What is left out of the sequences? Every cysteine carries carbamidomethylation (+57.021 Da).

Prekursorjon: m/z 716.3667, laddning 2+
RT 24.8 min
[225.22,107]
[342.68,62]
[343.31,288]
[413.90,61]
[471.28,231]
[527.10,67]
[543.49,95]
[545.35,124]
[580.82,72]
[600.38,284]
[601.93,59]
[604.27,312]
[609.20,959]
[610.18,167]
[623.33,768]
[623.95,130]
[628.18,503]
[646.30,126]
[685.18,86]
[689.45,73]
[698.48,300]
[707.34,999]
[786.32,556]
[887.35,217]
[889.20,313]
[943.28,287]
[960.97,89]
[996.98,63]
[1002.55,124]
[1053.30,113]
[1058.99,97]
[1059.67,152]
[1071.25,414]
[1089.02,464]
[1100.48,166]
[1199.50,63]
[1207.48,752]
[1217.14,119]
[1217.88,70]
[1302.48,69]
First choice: TLGTGDTPFAQPAR, probability 99%
PTMs: none
Formula: C62H98N18O21
Mass error: +2.4 ppm
Cleavages seen: 9 of 13
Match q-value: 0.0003
Source protein: TPR repeat-containing protein (Amuc_0466, B2UNJ2)
Position in protein: 675-688
Taxon: Akkermansia muciniphila
Annotated peaks: [(343.31, "y3"), (471.28, "y4"), (689.45, "y6"), (786.32, "y7"), (887.35, "y8"), (1002.55, "y9"), (1059.67, "y10"), (580.82, "y11^2"), (609.20, "y12^2"), (545.35, "b6"), (646.30, "b7"), (1199.50, "y12-H2O"), (600.38, "y12-H2O^2"), (527.10, "b6-H2O"), (628.18, "b7-H2O"), (943.28, "b10-H2O"), (707.34, "precursor-H2O^2")]

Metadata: The sample was prepared from Akkermansia muciniphila ATCC BAA-835. Sample details: strain: Muc T (ATCC BAA-835); material: cells; genotype: wild type; medium: basal medium with 0.5% purified mucin; time: 15 h. The peptides come from proteins digested with trypsin. Spectra were recorded on LTQ Orbitrap using CID fragmentation. Fragments were measured at unit resolution, so match them within 0.5 m/z.